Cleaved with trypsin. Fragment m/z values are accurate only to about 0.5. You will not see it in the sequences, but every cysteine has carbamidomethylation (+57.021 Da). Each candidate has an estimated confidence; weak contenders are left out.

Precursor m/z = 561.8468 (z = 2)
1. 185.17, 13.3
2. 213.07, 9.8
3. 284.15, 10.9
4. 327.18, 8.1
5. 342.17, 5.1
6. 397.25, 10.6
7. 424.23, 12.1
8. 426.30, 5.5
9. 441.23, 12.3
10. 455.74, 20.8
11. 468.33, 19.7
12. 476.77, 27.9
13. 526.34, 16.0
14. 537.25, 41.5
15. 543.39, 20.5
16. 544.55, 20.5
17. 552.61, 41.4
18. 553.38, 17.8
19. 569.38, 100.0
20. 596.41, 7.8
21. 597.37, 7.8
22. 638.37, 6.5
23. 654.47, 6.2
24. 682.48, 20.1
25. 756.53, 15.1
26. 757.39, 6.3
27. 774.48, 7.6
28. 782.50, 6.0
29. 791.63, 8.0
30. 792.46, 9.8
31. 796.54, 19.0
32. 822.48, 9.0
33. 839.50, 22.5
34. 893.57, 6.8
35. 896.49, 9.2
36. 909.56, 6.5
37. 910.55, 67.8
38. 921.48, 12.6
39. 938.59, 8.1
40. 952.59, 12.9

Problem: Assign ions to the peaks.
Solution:
- y2 +VR[+10.0083], 284.15
- y3 +I, 397.25
- y4 +A, 468.33
- y5 +T, 569.38
- y6 +I, 682.48
- y7 +N, 796.54
- y8 +N, 910.55
- y8++, 455.74
- b2 +VL, 213.07
- b3 +N, 327.18
- b4 +N, 441.23
- b8, 839.50
- b9 +V, 938.59
- y8-NH3, 893.57
- b4-NH3, 424.23
- b5-NH3, 537.25
- b6-NH3, 638.37
- b8-NH3, 822.48
- b9-NH3, 921.48
- a5, 526.34
- y1 or a2, 185.17
- precursor-H2O++, 552.61

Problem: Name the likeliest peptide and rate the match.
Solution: VLNNITAIVR[+10.0083]
Estimated confidence: 0.99
Also possible: -

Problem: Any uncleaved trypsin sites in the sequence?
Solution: There are none.